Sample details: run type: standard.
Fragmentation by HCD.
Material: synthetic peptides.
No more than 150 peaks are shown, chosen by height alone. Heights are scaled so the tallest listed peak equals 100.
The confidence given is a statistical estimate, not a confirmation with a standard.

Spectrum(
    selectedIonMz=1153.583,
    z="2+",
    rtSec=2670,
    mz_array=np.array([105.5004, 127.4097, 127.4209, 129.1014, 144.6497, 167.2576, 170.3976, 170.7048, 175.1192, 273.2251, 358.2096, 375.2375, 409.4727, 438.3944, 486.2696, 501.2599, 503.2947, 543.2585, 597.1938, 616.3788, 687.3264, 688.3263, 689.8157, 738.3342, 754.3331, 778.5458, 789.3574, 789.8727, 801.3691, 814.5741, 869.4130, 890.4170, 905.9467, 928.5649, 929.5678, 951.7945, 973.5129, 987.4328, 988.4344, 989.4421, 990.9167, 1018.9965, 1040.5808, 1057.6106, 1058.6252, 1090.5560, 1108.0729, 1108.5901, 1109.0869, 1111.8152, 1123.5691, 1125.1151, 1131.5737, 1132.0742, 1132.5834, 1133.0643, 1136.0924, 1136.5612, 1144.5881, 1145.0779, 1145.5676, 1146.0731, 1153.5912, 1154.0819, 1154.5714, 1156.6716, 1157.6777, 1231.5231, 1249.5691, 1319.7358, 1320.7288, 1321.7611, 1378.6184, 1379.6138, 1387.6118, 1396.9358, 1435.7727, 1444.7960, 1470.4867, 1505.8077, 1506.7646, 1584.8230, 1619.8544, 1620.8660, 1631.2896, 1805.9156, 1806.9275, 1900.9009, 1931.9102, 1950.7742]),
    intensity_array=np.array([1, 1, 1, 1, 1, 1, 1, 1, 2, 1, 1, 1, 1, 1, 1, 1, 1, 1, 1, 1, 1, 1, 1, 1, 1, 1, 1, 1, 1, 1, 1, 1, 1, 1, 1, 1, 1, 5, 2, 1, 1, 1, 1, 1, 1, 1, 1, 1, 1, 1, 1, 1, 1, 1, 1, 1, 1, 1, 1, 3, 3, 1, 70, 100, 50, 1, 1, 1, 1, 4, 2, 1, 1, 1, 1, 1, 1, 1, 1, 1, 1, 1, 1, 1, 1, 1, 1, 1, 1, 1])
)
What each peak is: 175.12 = y1 | 375.24 = y3 | 503.29 = y4 | 616.38 = y5 | 928.56 = y8 | 1057.61 = y9 | 1156.67 = y10 | 1319.74 = y11 | 1505.81 = y13 | 1619.85 = y14 | 1805.92 = y16 | 501.26 = b4 | 687.33 = b6 | 801.37 = b7 | 987.43 = b9 | 1249.57 = b11 | 1378.62 = b12 | 689.82 = b12 2+ | 789.36 = b14 2+ | 1931.91 = b17 | 358.21 = y3-NH3 | 486.27 = y4-NH3 | 1040.58 = y9-NH3 | 1144.59 = parent-H2O 2+ | 1145.08 = parent-NH3 2+ | 1153.59 = parent 2+ | 688.33 = b6 13C | 929.57 = y8 13C | 988.43 = b9 13C | 989.44 = b9 13C2 | 1157.68 = y10 13C | 1320.73 = y11 13C | 1379.61 = b12 13C | 1620.87 = y14 13C | 1806.93 = y16 13C
Best candidate: IAC(cam)RGENADYVEQAIIQTVR [0.99]
PTMs: carbamidomethylation on C3; Chemical formula: C97H160N30O33S; Calculated mass: 2305.1485 Da; Backbone bonds with an ion: 12 of 19; Measured neutral mass: 2305.151 Da